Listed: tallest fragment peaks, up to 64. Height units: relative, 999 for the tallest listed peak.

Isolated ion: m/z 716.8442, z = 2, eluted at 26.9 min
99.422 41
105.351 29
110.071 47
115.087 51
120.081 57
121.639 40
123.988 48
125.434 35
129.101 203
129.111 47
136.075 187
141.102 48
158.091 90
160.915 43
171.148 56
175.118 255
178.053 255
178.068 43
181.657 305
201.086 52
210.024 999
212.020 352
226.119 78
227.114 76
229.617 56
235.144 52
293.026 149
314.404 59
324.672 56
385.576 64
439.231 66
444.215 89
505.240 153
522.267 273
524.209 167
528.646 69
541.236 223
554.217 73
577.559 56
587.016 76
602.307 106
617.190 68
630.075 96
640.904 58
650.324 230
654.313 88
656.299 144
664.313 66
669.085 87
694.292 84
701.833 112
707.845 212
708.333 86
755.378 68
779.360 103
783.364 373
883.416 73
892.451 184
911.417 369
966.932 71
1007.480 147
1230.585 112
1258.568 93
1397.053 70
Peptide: [-17.0265]-QASRDLEQPSYR [confident, 99%]
Error: -0.3 ppm
Bond coverage: 6 of 11
Taxon: Mus musculus
Precursor neutral mass: 1431.674 Da
Order not shown by the fragments: Q1-R4, P9-Y11
Assigned peaks: imm. Y at 136.075, y1-17 at 158.091, y1 at 175.118, y4-17 at 505.240, y4 at 522.267, b5-17 at 524.209, b5 at 541.236, y5 at 650.324, b6 at 654.313, parent-18(2+) at 707.845, parent-17(2+) at 708.333, y6 at 779.360, b7 at 783.364, y7 at 892.451, b8 at 911.417, y8 at 1007.480, b11 at 1258.568

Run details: The specimen is from Mus musculus. Proteins were proteolysed with trypsin. Tandem mass spectra were obtained on Orbitrap Eclipse by means of HCD fragmentation.